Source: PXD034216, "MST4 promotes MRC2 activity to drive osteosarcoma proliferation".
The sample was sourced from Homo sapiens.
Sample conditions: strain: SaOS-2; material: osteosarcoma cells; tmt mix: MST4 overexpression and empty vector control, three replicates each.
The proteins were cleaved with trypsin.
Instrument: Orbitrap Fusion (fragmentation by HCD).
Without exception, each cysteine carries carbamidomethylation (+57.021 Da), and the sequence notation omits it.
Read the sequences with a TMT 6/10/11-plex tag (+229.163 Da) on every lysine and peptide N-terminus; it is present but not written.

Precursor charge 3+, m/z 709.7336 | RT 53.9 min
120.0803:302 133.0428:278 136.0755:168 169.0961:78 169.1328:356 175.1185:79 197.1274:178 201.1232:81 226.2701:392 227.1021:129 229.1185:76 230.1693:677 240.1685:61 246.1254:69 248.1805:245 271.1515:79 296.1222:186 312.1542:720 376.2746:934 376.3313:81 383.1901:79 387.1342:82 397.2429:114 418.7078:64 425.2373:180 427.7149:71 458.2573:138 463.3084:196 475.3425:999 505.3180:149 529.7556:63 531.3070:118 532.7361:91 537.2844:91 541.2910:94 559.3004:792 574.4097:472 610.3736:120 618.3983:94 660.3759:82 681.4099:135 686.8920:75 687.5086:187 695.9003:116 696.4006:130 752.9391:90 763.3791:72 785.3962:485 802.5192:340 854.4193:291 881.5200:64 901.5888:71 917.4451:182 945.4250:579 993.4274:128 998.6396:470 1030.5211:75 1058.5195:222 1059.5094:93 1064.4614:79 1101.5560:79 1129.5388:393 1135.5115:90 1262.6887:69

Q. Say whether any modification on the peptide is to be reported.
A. None to report.

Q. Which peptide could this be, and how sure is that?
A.
#1 NNTPECLAPVDLVVK 0.99

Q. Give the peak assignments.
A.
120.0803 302 unassigned
133.0428 278 C(cam) immonium
136.0755 168 unassigned
169.0961 78 int AP
169.1328 356 int PV-CO
175.1185 79 unassigned
197.1274 178 int PV
201.1232 81 int DL-CO
226.2701 392 unassigned
227.1021 129 int PE
229.1185 76 int DL
230.1693 677 whole tag
240.1685 61 unassigned
246.1254 69 unassigned
248.1805 245 unassigned
271.1515 79 unassigned
296.1222 186 unassigned
312.1542 720 int PVD
376.2746 934 y(1)
376.3313 81 unassigned
383.1901 79 int APVD
387.1342 82 int PEC
397.2429 114 unassigned
418.7078 64 unassigned
425.2373 180 int PVDL
427.7149 71 unassigned
458.2573 138 b(2)
463.3084 196 unassigned
475.3425 999 y(2)
505.3180 149 unassigned
529.7556 63 unassigned
531.3070 118 a(3)
532.7361 91 unassigned
537.2844 91 unassigned
541.2910 94 b(3)-H2O
559.3004 792 b(3)
574.4097 472 y(3)
610.3736 120 unassigned
618.3983 94 unassigned
660.3759 82 unassigned
681.4099 135 unassigned
686.8920 75 unassigned
687.5086 187 unassigned
695.9003 116 unassigned
696.4006 130 unassigned
752.9391 90 unassigned
763.3791 72 unassigned
785.3962 485 b(5)
802.5192 340 y(5)
854.4193 291 unassigned
881.5200 64 unassigned
901.5888 71 y(6)
917.4451 182 unassigned
945.4250 579 b(6)
993.4274 128 unassigned
998.6396 470 y(7)
1030.5211 75 a(7)
1058.5195 222 b(7)
1059.5094 93 unassigned
1064.4614 79 unassigned
1101.5560 79 a(8)
1129.5388 393 b(8)
1135.5115 90 unassigned
1262.6887 69 unassigned

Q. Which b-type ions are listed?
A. b2, b3, b5, b6, b7 and b8.

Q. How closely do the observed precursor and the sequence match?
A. theoretical_mz=709.7343; error=-1.0 ppm.